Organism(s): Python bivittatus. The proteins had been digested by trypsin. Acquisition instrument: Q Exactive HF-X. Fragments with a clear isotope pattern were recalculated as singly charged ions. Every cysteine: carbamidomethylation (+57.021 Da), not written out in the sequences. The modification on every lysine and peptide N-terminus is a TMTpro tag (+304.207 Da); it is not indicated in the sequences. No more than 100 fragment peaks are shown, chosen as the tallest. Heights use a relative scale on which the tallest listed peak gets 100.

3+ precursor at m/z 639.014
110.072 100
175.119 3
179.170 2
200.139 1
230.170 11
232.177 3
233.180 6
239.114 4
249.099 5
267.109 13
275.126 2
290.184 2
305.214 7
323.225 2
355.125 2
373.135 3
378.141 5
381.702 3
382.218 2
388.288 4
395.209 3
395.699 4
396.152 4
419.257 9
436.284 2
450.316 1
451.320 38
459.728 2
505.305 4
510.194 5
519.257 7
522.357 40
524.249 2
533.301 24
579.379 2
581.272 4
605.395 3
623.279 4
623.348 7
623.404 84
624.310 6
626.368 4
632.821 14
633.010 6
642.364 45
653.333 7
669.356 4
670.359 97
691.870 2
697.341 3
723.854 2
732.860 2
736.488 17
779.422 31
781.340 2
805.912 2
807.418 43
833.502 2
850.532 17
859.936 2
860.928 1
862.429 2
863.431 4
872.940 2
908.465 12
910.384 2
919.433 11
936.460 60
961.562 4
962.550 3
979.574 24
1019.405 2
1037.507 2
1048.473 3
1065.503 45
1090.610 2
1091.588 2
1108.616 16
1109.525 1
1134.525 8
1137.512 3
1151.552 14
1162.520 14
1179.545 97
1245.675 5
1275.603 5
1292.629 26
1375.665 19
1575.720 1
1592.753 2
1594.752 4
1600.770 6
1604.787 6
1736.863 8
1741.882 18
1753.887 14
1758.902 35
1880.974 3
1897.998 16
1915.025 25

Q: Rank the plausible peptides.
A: NNHHEENITAK
Confidence: 99%

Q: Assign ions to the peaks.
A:
ion	m/z
y1+	451.320
y2+	522.357
y3+	623.404
y4+	736.488
y5+	850.532
y6+	979.574
y7+	1108.616
y8+	1245.675
y9++	691.870
b1+	419.257
b2+	533.301
b3+	670.359
b4+	807.418
b5+	936.460
b6+	1065.503
b7+	1179.545
b8+	1292.629
b9++	697.341
b10++	732.860
y3-H2O+	605.395
y5-NH3+	833.502
y6-H2O+	961.562
y6-NH3+	962.550
y7-H2O+	1090.610
y7-NH3+	1091.588
b3-NH3+	653.333
b4-H2O++	395.209
b4-NH3++	395.699
b5-NH3+	919.433
b5-H2O++	459.728
b6-NH3+	1048.473
b6-H2O++	524.249
b7-NH3+	1162.520
b7-H2O++	581.272
b8-NH3+	1275.603
b9-H2O+	1375.665
b10-H2O++	723.854
a2+	505.305
a3+	642.364
a4+	779.422
a5+	908.465
a6+	1037.507
a7+	1151.552
p-H2O+++	633.010
p+	1915.025
int. HE-CO	239.114
int. HE-H2O	249.099
int. HE	267.109
int. HH	275.126
int. EEN-H2O	355.125
int. EEN	373.135
int. HEE-H2O	378.141
int. HEE	396.152
int. HEEN	510.194
immonium H	110.072
tag ion	305.214

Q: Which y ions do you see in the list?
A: y1, y2, y3, y4, y5, y6, y7, y8 and y9.

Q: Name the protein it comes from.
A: Spectrin alpha chain, non-erythrocytic 1 (SPTAN1, A0A9F2WB58), residues 1957 to 1967.